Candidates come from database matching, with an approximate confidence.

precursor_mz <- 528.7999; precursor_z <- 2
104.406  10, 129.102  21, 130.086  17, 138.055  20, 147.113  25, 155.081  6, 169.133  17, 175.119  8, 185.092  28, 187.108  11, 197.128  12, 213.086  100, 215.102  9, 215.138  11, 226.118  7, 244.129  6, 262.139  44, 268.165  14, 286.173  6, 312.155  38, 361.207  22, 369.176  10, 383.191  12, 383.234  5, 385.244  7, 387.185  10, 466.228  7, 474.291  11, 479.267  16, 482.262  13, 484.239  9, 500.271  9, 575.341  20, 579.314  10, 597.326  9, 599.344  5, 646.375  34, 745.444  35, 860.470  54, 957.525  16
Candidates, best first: {"VPDVATLVDK": "99%"}
Chemical formula: C47H81N11O16
Mass error: -1.0 ppm
Share of listed intensity explained: 87%
Backbone bonds with an ion: 9 of 9
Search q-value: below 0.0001
Measured neutral mass: 1055.585 Da
What each peak is: 147.11 y1 | 262.14 y2 | 361.21 y3 | 474.29 y4 | 575.34 y5 | 646.38 y6 | 745.44 y7 | 860.47 y8 | 957.53 y9 | 479.27 y9^2 | 197.13 b2 | 312.16 b3 | 482.26 b5 | 129.10 y1-H2O | 130.09 y1-NH3 | 244.13 y2-H2O | 169.13 a2 | 185.09 int(PD-CO) | 187.11 int(DV-CO) | 213.09 int(PD) | 215.10 int(DV) | 215.14 int(TL) | 268.17 int(ATL-H2O) | 286.17 int(ATL) | 383.19 int(PDVA) | 385.24 int(VATL) | 387.19 int(DVAT) | 484.24 int(PDVAT) | 597.33 int(PDVATL)

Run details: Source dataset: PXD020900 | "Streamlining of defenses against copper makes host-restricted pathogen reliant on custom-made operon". The analysed material came from Bordetella bronchiseptica. Experimental condition: material: cells; medium: Stainer-Scholte medium. Digestion was done with trypsin. Recorded on Q Exactive.